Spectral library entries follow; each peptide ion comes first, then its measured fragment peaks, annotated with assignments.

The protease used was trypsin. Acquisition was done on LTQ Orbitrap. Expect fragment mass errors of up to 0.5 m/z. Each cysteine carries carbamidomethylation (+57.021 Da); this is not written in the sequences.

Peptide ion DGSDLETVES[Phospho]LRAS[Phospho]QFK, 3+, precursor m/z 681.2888
215.11 13
455.77 14
458.27 11
469.95 30
500.11 17
525.42 17
530.80 18
548.57 11
551.42 12
555.38 27
564.38 19
567.24 21
574.53 20
575.60 11
609.09 21
612.18 13
613.76 42
616.45 10
617.89 100
618.74 39
623.54 15
624.16 13 y15³⁺
659.95 19
662.01 26
662.71 30 y10²⁺
663.43 52
664.38 55 y11-H3PO4²⁺
666.43 26
667.17 14
668.81 14
669.58 99
670.46 17
692.13 18 b12²⁺
702.13 11
709.44 24
711.08 15
713.47 52 y11²⁺
714.13 26
718.51 13
719.83 52
726.98 23
728.82 22
740.09 16
740.83 13
759.86 18
760.47 12
769.04 76
778.08 61 y12²⁺
785.69 13 y13-H3PO4²⁺
795.21 14
800.47 12
818.44 14
834.64 39 y13²⁺
847.83 12
878.00 10
886.87 16
891.87 65 y14²⁺
892.54 28
903.57 12
914.71 21
926.83 12
929.44 15 y7
935.79 40 y15²⁺
1149.03 11
Confidence in the match: high